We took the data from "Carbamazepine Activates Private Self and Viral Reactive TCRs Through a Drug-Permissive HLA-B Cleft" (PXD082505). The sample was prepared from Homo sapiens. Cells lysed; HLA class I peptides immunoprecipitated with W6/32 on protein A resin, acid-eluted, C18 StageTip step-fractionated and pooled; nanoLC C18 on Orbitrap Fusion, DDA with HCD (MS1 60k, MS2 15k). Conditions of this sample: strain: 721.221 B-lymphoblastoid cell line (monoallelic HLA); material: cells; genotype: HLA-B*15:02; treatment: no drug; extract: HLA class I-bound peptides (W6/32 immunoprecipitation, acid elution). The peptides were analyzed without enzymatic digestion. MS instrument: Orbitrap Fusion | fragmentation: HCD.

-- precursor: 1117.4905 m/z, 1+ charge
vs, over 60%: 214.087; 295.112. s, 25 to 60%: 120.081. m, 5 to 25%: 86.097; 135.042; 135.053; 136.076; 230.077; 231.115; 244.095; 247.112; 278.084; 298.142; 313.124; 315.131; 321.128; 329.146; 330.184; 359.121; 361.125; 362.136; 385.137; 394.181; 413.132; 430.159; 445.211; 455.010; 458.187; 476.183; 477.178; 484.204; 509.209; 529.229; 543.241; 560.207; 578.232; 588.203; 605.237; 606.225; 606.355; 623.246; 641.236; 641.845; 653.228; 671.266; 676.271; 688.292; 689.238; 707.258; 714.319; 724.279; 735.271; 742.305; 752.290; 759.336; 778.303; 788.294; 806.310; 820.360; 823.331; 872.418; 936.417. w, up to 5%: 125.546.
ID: FM(+15.99)VDNEAIY [very strong, 99%]
Chemical formula: C50H72N10O17S; Intensity explained: 51%; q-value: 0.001; Neutral mass: 1116.483 Da; Residues the ladder does not order: F1-M2
Fragment ions:
295.112: b(2)
394.181: b(3)
509.209: b(4)
623.246: b(5)
752.290: b(6)
823.331: b(7)
936.417: b(8)
231.115: b(2)-CH4SO
330.184: b(3)-CH4SO
445.211: b(4)-CH4SO
605.237: b(5)-H2O
606.225: b(5)-NH3
688.292: b(6)-CH4SO
735.271: b(6)-NH3
759.336: b(7)-CH4SO
806.310: b(7)-NH3
872.418: b(8)-CH4SO
315.131: NEA internal
329.146: VDN internal
359.121: DNE internal
362.136: M(+15.99)VD internal
430.159: DNEA internal
458.187: VDNE internal
476.183: M(+15.99)VDN internal
86.097: immonium L/I
120.081: immonium F
136.076: immonium Y